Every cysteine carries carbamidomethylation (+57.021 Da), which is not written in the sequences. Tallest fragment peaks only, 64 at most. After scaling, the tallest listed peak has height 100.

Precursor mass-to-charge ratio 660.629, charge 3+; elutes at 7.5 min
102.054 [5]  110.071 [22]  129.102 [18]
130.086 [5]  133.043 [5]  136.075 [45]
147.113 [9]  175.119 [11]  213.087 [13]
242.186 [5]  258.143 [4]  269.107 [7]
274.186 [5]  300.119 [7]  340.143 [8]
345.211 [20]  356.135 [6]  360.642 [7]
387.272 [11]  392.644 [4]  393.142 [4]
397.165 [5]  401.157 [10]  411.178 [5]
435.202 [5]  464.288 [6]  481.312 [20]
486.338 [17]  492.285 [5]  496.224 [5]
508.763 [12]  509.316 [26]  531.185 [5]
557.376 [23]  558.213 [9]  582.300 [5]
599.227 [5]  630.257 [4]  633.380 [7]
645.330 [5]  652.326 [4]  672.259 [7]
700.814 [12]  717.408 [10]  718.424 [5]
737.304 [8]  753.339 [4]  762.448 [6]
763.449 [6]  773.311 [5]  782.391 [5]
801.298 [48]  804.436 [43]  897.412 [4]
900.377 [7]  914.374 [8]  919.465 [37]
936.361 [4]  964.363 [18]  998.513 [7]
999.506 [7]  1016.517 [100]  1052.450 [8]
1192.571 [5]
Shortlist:
1. MAHAM[+15.9949]NEYPDSCAVLVR, 0.95
PTMs: oxidation on M5 | Molecular formula: C82H130N24O27S3 | Monoisotopic mass: 1978.8699 Da | Matched intensity: 67% | Backbone bonds with an ion: 14 of 16 | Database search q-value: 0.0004 | Observed mass: 1978.865 Da | Order not fixed by the main ion series: M1-H3
Interpreted peaks: 1016.52 [y(9)], 801.30 [b(7)], 136.08 [imm(Y)], 804.44 [y(7)], 919.47 [y(8)], 557.38 [y(5)], 110.07 [imm(H)], 964.36 [b(8)], 486.34 [y(4)], 213.09 [internal PD], 508.76 [y(9)^2], 175.12 [y(1)], 387.27 [y(3)], 717.41 [y(6)], 401.16 [b(7)^2], 558.21 [b(5)], 737.30 [b(7)-64], 340.14 [b(3)], 672.26 [b(6)], 998.51 [y(9)-18], 300.12 [internal PDS], 356.14 [internal HAM[+15.9949]], 411.18 [b(4)], 102.05 [imm(E)], 274.19 [y(2)], 133.04 [imm(C(cam))], 773.31 [a(7)], 531.19 [internal PDSCA], 630.26 [internal PDSCAV], 392.64 [b(7)-17^2]

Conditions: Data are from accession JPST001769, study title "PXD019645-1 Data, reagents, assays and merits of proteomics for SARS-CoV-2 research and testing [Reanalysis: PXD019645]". The protein sample was treated with trypsin for digestion. The measurements were made on Orbitrap Fusion Lumos.